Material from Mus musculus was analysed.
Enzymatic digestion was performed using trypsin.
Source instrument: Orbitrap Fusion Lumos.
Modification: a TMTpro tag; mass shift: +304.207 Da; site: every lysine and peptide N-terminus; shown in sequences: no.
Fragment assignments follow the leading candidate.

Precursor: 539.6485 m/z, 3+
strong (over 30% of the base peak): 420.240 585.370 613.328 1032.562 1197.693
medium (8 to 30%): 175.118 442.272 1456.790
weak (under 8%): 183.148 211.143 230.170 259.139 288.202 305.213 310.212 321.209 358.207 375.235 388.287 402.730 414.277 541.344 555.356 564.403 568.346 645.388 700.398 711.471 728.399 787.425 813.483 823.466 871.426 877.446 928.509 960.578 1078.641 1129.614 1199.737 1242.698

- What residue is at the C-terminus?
  R, arginine.

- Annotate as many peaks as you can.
  175.12 is y1; 183.15 is int. PI-CO; 211.14 is int. PI; 259.14 is y2-NH3; 305.21 is whole tag; 310.21 is int. PIV; 358.21 is y3-NH3; 375.24 is y3; 402.73 is b4(2+); 420.24 is b1; 568.35 is y5-NH3; 585.37 is y5; 700.40 is y6; 787.43 is b4-NH3; 813.48 is y7; 928.51 is y8; 1032.56 is b6; 1129.61 is b7; 1197.69 is y10; 1242.70 is b8

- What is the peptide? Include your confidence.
  DLRDLDPIVTR
Reliability: 0.99

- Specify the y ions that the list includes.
  y1, y3, y5, y6, y7, y8 and y10.

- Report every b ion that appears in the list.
  b1, b4, b6, b7 and b8.

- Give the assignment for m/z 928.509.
  It is y8 at m/z 928.509: the last 8 residues (DLDPIVTR), charge 1+.

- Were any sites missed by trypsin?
  Missed cleavage count: 1; located after R3.